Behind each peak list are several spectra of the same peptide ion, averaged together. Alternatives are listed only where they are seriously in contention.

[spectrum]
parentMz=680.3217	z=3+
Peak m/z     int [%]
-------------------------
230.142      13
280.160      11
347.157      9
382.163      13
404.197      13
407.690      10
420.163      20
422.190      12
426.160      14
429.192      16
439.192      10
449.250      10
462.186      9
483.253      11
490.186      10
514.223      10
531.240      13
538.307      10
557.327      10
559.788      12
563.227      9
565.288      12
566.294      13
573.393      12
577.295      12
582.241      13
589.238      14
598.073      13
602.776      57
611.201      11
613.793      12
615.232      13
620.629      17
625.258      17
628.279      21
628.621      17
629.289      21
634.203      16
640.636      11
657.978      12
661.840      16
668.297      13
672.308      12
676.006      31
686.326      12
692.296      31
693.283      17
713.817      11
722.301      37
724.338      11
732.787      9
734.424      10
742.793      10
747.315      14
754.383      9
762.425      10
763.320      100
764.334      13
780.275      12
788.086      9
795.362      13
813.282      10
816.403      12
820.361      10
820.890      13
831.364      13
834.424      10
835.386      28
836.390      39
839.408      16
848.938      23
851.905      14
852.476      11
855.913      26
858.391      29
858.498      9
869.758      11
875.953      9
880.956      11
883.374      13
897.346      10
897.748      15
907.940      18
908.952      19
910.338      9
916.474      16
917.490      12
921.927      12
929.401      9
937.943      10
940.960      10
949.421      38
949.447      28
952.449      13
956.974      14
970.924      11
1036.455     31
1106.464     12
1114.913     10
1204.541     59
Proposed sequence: FYDAQPLPASSVADDWTR
Certainty: 0.99
Modifications: none; Elemental formula: C92H131N23O30; Theoretical neutral mass: 2037.9432 Da; Share of listed intensity explained: 29%; Bond coverage: 8 of 17; Order not shown by the fragments: F1-D3, A4-Q5, P8-A9, S11-V12, D14-R18
Ions assigned:
763.320  y6
1204.541  y11
602.776  y11++
722.301  b6
1036.455  y9
692.296  y5
949.447  y8
835.386  b7
855.913  y16-H2O++
625.258  b5
426.160  b3
764.334  y6 13C
382.163  y6++
937.943  y17-NH3++

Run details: The sample analysed here came from Zea mays. Method used for fragmentation: CID.